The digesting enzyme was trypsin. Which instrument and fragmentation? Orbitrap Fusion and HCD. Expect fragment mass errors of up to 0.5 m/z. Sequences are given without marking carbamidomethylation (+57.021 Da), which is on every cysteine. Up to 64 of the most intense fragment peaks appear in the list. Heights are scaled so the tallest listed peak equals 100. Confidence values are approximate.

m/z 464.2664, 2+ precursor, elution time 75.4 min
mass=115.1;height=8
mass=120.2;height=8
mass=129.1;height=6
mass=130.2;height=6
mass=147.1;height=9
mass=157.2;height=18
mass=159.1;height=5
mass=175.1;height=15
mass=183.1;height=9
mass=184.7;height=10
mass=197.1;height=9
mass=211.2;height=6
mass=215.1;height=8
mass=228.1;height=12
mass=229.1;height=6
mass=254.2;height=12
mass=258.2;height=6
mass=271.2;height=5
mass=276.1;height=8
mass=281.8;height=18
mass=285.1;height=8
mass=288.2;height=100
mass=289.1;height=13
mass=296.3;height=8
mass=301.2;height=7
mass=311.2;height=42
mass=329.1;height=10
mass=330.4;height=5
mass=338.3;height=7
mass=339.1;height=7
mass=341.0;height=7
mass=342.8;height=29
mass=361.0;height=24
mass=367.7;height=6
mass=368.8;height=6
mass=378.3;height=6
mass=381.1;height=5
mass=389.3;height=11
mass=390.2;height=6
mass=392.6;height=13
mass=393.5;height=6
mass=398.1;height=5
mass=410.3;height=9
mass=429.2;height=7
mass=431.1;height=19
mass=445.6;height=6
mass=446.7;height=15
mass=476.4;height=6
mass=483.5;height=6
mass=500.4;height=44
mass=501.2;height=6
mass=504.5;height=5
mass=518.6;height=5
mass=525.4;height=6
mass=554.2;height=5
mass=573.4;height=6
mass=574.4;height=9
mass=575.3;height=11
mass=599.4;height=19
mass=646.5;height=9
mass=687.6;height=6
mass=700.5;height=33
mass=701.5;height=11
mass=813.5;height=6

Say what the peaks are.
y1-18: 157.2
y1: 175.1
b2-17: 211.2
b2: 228.1
y2-17: 271.2
y2: 288.2
b4-18: 410.3
y4: 500.4
y4 13C: 501.2
b5: 525.4
y6: 700.5
y6 13C: 701.5

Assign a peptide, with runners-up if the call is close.
LNLSPDLR
Reliability: near certain, 99%

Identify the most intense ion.
What appears at m/z 288.2 is y2, namely the last 2 residues (LR), charge 1+.

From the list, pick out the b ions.
b2 and b5.